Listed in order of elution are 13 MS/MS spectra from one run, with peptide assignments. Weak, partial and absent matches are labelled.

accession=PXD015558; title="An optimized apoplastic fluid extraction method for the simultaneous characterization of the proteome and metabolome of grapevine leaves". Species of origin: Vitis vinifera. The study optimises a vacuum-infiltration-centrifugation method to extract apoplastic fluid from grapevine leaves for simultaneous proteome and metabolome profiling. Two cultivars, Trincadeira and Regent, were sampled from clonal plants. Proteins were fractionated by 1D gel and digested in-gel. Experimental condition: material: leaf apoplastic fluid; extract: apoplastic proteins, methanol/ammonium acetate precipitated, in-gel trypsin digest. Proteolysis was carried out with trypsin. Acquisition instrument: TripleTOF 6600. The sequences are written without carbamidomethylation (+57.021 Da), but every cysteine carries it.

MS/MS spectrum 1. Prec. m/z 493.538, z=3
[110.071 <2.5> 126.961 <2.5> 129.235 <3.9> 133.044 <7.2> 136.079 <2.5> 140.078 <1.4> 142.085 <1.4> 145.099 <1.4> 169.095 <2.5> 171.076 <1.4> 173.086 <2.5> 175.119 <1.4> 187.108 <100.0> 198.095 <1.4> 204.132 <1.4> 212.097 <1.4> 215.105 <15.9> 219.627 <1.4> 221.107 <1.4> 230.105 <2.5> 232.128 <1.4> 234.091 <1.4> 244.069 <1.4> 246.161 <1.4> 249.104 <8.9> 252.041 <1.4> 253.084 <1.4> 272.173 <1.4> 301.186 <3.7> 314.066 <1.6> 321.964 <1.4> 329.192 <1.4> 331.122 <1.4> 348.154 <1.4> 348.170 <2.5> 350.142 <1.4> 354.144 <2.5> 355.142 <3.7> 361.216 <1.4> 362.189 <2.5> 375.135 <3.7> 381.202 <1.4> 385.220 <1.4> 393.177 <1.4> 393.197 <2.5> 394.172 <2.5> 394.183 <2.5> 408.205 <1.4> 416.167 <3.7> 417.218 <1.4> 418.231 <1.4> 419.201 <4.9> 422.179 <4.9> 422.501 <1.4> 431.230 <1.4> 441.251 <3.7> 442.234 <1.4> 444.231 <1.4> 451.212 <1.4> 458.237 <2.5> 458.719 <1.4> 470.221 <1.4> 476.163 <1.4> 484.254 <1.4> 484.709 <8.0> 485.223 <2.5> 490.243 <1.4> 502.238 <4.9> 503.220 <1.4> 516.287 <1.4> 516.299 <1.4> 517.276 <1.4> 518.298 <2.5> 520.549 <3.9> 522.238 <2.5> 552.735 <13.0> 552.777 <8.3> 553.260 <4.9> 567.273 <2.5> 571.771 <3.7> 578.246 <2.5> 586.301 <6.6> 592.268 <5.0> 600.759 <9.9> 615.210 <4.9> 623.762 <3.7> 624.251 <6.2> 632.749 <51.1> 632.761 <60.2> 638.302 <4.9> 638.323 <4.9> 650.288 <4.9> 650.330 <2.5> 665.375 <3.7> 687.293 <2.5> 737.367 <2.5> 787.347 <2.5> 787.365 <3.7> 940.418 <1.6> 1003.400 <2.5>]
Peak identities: 110.07 imm(H), 133.04 imm(C(cam)), 175.12 y1, 187.11 a2, 215.11 b2, 246.16 y2, 329.19 y3-CH4SO, 354.14 int SEH, 375.14 b3, 393.20 y3, 394.18 y6++, 422.18 y10+++, 458.24 y4-CH4SO, 458.72 y7++, 470.22 y8-CH4SO++, 476.16 b4, 502.24 y8++, 522.24 y4, 552.74 y9++, 586.30 y5-CH4SO, 600.76 y10-CH4SO++, 623.76 y10-H2O++, 624.25 y10-NH3++, 632.76 y10++, 650.29 y5, 787.35 y6, 1003.40 y8
Assignment: DVCTSEHQEM(+15.99)AR
P(correct): 99%
Explained intensity: 54%

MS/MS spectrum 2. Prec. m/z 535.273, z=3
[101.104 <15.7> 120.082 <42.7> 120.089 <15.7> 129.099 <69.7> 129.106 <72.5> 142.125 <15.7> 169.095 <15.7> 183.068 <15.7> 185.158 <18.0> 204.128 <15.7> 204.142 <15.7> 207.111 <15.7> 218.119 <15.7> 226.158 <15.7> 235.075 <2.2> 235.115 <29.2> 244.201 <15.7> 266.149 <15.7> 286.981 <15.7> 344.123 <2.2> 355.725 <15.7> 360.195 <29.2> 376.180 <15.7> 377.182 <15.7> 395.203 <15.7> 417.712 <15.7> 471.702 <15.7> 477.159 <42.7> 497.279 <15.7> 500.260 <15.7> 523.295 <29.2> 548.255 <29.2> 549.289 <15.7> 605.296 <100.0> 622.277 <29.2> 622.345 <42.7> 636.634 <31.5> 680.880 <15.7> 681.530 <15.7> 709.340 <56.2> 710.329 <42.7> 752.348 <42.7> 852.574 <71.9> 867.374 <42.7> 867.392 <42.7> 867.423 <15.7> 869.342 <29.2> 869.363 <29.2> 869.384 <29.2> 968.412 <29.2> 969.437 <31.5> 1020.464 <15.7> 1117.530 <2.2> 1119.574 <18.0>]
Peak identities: 101.10 a1, 120.08 imm(F), 129.10 y1-H2O, 204.13 y2, 266.15 b2, 360.20 b7-H2O++, 376.18 y4, 377.18 int FGAT, 395.20 int HSAV, 417.71 b8-H2O++, 500.26 b9++, 523.30 b5, 548.26 y6, 605.30 y7, 752.35 y8, 867.39 y9, 968.41 y10
Assignment: KHSAVLTDFGATGDGK
P(correct): 99%
Explained intensity: 37%

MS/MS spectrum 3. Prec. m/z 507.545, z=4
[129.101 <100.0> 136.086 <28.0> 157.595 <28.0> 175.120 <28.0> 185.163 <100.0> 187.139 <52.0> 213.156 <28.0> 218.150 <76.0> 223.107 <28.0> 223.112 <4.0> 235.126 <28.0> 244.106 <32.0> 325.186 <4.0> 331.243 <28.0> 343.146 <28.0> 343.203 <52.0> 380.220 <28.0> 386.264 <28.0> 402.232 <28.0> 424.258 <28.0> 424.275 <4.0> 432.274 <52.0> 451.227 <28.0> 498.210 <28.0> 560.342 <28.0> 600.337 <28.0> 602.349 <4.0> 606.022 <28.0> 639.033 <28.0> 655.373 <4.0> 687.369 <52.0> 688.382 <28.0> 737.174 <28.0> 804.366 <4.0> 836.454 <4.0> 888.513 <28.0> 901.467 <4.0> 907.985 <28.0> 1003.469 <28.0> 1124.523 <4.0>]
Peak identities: 129.10 y1-H2O, 185.16 a2, 213.16 b2, 218.15 y2, 331.24 y3, 432.27 y4, 560.34 y5, 687.37 y13++, 688.38 y6, 888.51 y8, 907.99 y17++
Assignment: IVDKVVGANKDSLQQTIAK
P(correct): 90%
Explained intensity: 46%

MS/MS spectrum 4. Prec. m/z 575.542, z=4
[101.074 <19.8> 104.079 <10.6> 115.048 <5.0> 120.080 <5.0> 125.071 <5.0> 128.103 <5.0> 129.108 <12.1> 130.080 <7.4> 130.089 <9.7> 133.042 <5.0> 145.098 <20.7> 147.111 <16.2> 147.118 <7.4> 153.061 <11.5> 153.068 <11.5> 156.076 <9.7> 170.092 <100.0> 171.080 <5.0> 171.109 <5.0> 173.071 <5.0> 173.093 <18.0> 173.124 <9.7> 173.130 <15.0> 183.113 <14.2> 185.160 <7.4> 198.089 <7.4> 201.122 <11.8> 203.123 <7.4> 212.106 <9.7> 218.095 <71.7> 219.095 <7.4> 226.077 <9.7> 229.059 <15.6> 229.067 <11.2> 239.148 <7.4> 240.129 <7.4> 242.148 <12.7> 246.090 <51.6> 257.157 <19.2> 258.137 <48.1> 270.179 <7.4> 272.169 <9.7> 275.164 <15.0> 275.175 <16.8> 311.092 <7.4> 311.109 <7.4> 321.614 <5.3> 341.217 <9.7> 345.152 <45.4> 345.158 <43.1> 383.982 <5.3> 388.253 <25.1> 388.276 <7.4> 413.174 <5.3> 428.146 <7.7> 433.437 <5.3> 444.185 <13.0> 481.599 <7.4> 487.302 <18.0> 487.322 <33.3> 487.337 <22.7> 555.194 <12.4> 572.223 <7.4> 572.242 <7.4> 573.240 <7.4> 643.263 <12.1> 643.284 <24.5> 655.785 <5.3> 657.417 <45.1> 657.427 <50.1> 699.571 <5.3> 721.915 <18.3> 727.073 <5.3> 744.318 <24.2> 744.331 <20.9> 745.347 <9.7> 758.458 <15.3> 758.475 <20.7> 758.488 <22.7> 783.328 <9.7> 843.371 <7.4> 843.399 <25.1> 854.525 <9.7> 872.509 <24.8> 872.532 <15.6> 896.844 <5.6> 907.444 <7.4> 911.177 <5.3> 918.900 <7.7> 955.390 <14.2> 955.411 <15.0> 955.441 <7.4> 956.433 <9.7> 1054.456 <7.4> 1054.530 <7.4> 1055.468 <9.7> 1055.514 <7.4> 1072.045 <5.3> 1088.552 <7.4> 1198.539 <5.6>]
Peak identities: 101.07 imm(Q), 147.11 y1, 218.10 a2, 219.10 a2 13C, 246.09 b2, 257.16 y2-H2O, 270.18 int GIV, 341.22 int VIQ, 345.16 b3, 388.25 y3, 444.19 int GRDD, 487.32 y4, 657.43 y6, 758.48 y7, 872.51 y8, 955.44 b9-H2O
Assignment: NMVTAQGRDDPNQNTGIVIQK
P(correct): 90%
Explained intensity: 28%

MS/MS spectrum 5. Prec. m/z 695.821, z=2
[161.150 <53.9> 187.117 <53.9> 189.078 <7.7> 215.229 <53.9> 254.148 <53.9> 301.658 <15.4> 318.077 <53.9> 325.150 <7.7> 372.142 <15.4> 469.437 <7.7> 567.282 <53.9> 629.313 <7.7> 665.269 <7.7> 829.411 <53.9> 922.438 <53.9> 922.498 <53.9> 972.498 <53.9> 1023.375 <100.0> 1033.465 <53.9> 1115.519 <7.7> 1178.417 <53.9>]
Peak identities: none made
Assignment: not identified

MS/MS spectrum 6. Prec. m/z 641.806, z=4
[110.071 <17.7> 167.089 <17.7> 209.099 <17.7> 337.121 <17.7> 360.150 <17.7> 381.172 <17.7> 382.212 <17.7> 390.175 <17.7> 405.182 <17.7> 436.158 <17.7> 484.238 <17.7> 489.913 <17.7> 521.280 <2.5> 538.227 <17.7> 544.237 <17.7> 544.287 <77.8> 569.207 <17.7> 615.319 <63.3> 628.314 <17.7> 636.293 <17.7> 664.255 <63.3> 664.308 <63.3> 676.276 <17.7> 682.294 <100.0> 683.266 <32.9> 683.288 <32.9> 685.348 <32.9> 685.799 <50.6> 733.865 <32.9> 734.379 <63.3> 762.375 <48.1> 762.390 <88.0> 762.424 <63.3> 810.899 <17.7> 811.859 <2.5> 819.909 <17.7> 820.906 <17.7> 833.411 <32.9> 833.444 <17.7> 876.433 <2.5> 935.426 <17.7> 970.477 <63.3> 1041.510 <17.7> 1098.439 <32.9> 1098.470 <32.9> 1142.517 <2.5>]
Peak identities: 110.07 imm(H), 209.10 int AH, 360.15 int PFD, 381.17 b8-H2O++, 390.18 b8++, 405.18 b4-H2O, 521.28 y10++, 538.23 b5, 544.29 y5, 615.32 y6, 628.31 y12++, 664.26 b7-H2O, 682.29 b7, 683.29 b7 13C, 685.35 y14++, 733.87 y15++, 762.39 y7, 810.90 y17-H2O++, 819.91 y17++, 833.41 y8, 970.48 y9, 1041.51 y10, 1098.44 b11
Assignment: LDHGDGSPFDGPGGTIAHAFAPTNGR
P(correct): 99%
Explained intensity: 58%

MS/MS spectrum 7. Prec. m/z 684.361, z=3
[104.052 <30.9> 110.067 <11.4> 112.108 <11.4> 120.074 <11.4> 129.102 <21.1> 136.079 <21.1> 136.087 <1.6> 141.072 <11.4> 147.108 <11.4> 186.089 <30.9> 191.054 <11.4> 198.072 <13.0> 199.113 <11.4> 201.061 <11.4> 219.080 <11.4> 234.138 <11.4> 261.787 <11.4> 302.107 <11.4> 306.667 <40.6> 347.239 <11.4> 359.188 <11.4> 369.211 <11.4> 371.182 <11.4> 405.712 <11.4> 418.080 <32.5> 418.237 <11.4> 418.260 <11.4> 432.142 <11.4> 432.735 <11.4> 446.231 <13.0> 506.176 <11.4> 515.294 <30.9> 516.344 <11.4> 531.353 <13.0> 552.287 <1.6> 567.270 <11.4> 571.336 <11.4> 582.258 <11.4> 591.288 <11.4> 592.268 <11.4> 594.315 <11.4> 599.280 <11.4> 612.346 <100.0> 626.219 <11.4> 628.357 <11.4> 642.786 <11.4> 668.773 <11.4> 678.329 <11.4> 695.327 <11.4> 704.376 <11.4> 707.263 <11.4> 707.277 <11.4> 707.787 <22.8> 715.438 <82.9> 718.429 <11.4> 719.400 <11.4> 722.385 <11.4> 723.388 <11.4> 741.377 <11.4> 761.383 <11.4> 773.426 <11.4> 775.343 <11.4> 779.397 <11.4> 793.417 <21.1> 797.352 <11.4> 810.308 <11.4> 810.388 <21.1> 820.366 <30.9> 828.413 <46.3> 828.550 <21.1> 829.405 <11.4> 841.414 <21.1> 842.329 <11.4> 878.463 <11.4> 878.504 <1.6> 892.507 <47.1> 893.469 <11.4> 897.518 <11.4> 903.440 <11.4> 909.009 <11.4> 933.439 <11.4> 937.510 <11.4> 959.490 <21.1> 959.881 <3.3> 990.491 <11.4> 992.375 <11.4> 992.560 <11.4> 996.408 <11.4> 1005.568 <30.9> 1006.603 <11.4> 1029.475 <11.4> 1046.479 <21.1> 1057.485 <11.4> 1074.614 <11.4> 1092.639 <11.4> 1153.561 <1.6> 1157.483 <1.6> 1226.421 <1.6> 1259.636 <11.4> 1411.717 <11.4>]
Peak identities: 104.05 imm(M), 306.67 y6++, 405.71 y8-H2O++, 418.24 y4, 515.29 y5, 591.29 b6-H2O, 594.32 y6-H2O, 612.35 y6, 678.33 p-H2O+++, 704.38 b7-H2O, 722.39 b7, 723.39 y7-H2O, 741.38 y7, 761.38 b8-H2O, 779.40 b8, 810.39 y8-H2O, 828.41 y8, 829.41 y8 13C, 892.51 b9, 959.49 y9, 1005.57 b10, 1029.48 y10-NH3, 1046.48 y10, 1074.61 b11-H2O, 1092.64 b11
Assignment: VSTPHSLGILSMSEPPSVGR
P(correct): 99%
Explained intensity: 36%

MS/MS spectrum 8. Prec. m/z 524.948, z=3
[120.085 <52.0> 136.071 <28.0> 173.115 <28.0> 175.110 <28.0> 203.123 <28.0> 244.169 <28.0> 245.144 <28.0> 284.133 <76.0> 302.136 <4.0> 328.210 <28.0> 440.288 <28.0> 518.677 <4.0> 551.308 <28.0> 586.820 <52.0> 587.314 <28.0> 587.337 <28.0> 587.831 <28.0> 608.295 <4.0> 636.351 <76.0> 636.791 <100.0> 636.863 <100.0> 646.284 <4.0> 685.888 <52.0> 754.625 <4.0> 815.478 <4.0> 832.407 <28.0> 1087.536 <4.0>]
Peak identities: 203.12 y3++, 284.13 b3-H2O, 302.14 b3, 551.31 y9++, 586.82 y10++, 587.31 y10++ 13C, 636.35 y11++, 636.86 y11++ 13C, 685.89 y12++, 832.41 y7
Assignment: DSVVALRGPSWMVR
P(correct): 90%
Explained intensity: 52%

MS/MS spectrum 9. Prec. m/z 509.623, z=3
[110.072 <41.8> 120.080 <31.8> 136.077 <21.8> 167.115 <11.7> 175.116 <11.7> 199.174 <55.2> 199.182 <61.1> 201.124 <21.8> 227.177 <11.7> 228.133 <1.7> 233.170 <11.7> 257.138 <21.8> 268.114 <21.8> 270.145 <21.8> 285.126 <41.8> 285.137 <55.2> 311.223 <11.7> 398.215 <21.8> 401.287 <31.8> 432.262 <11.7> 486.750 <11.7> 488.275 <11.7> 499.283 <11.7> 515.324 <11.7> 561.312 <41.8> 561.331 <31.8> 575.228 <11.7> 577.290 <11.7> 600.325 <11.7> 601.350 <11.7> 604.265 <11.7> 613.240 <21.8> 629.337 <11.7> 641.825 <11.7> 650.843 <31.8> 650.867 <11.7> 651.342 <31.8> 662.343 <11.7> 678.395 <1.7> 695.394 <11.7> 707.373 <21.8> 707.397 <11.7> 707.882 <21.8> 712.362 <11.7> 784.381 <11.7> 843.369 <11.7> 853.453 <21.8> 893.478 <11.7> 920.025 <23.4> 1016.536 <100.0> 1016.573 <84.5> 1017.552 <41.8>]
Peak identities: 110.07 imm(H), 120.08 imm(F), 175.12 y1, 199.18 a2, 227.18 b2, 398.22 int IFH, 401.29 y3, 561.31 y4, 577.29 y10++, 641.83 y11-H2O++, 650.84 y11++, 651.34 y11++ 13C, 695.39 b6, 707.40 y12++, 853.45 b8, 1016.57 y9
Assignment: IIFHPSTGLCILR
P(correct): 98%
Explained intensity: 39%

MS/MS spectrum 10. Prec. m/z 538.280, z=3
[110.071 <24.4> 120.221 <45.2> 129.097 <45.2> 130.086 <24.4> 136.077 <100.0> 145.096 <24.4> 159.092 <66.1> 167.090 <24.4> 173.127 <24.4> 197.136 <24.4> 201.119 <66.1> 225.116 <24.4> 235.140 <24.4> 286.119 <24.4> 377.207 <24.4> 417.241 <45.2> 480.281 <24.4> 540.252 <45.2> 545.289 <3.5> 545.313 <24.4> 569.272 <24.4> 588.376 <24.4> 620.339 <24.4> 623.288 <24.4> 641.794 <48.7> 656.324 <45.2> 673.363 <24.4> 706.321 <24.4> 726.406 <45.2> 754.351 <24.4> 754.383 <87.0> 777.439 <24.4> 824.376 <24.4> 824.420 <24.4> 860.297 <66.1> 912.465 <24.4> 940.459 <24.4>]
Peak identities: 136.08 imm(Y), 159.09 imm(W), 417.24 y3, 540.25 b4, 545.31 y4, 623.29 b5-H2O, 656.32 y5-NH3, 673.36 y5, 754.38 b6, 912.47 a7, 940.46 b7
Assignment: RGYYTIWQQLER
P(correct): 95%
Explained intensity: 39%

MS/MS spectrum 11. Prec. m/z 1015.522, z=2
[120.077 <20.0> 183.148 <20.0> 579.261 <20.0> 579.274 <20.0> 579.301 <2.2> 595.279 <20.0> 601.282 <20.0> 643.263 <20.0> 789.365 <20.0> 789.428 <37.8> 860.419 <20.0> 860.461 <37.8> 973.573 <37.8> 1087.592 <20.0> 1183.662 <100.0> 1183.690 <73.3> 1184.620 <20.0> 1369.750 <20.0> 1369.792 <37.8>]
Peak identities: 579.30 y5, 643.26 b7-H2O, 789.43 y7, 860.46 y8, 973.57 y9, 1183.69 y11, 1369.75 y12
Assignment: ATQDTGSWPLIAPLPSYGR
P(correct): 90%
Explained intensity: 40%

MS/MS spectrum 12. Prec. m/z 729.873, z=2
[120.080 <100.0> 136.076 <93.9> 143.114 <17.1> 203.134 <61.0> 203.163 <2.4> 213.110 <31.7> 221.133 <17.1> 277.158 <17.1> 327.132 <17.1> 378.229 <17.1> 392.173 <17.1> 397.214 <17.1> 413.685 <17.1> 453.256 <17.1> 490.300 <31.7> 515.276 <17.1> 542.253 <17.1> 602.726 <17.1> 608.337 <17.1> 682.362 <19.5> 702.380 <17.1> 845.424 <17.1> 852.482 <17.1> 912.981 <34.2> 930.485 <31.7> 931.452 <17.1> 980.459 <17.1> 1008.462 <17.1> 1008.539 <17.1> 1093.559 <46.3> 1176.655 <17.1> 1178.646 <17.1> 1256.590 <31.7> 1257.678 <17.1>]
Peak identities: 120.08 imm(F), 136.08 imm(Y), 203.13 y2, 221.13 a2, 277.16 int YI, 327.13 int YY, 490.30 b4, 702.38 b6, 930.49 b8, 1093.56 b9, 1256.59 b10
Assignment: TFKLPDPMYYIA
P(correct): 90%
Explained intensity: 53%

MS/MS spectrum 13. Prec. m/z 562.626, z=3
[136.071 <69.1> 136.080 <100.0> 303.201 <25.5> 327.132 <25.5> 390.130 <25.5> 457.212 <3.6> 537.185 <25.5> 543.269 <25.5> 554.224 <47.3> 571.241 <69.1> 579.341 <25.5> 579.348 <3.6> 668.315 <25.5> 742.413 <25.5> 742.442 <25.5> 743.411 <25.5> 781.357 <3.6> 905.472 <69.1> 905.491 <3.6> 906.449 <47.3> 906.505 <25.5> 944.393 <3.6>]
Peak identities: 303.20 y3, 457.21 int PPDF, 554.22 b5-NH3, 571.24 b5, 579.35 y5, 668.32 b6, 742.41 y6, 905.47 y7
Assignment: NPPDFPIYYYLGVK
P(correct): 90%
Explained intensity: 38%